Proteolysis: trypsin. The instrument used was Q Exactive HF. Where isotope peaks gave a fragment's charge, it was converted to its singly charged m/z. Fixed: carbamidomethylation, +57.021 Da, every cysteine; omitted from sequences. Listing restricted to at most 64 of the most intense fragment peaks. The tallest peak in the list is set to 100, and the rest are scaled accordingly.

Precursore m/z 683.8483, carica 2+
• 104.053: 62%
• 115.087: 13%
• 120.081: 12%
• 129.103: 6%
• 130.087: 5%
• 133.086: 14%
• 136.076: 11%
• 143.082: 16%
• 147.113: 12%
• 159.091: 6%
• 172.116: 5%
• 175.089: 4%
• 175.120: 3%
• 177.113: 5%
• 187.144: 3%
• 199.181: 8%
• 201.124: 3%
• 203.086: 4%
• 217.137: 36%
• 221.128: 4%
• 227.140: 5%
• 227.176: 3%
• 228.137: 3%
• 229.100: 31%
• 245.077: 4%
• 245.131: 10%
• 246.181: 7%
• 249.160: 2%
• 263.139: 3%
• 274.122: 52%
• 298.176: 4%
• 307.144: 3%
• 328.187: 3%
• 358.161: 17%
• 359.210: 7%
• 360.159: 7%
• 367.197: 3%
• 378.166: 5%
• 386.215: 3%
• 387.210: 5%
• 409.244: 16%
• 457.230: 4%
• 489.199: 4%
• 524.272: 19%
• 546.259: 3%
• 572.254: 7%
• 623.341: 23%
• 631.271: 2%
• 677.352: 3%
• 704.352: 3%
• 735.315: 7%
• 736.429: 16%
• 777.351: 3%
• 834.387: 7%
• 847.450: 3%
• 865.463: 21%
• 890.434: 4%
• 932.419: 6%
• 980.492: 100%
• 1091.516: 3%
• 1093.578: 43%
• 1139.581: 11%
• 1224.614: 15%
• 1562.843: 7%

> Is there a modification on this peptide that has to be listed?
No, there is none to report.

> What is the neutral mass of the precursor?
With 1.00728 as the proton mass, (m/z − 1.00728) × 2 = 1365.682 Da.

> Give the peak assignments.
147.113 -> y1 +K | 246.181 -> y2 +V | 409.244 -> y3 +Y | 524.272 -> y4 +D | 623.341 -> y5 +V | 736.429 -> y6 +I | 865.463 -> y7 +E | 980.492 -> y8 +D | 1093.578 -> y9 +I | 1224.614 -> y10 +M | 143.082 -> b2 +AA | 274.122 -> b3 +M | 387.210 -> b4 +I | 631.271 -> b6 +DE | 129.103 -> y1-H2O | 130.087 -> y1-NH3 | 847.450 -> y7-H2O | 115.087 -> a2 | 359.210 -> a4 | 175.089 -> int(AM-CO) | 203.086 -> int(AM) | 217.137 -> int(MI-CO) | 245.077 -> int(DE) | 245.131 -> int(MI) | 263.139 -> int(YV) | 328.187 -> int(IVD) | 358.161 -> int(IDE) | 360.159 -> int(MID) | 378.166 -> int(VDY) | 457.230 -> int(DEIV) | 489.199 -> int(MIDE) | 104.053 -> imm(M) | 136.076 -> imm(Y)

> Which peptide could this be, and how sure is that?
{"AAMIDEIVDYVK": "99%"}

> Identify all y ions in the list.
y1, y2, y3, y4, y5, y6, y7, y8, y9 and y10.

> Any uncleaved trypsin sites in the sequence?
No site was missed.

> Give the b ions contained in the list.
b2, b3, b4 and b6.

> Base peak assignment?
m/z 980.492 is due to y8, that is, the last 8 residues (DEIVDYVK), charge 1+.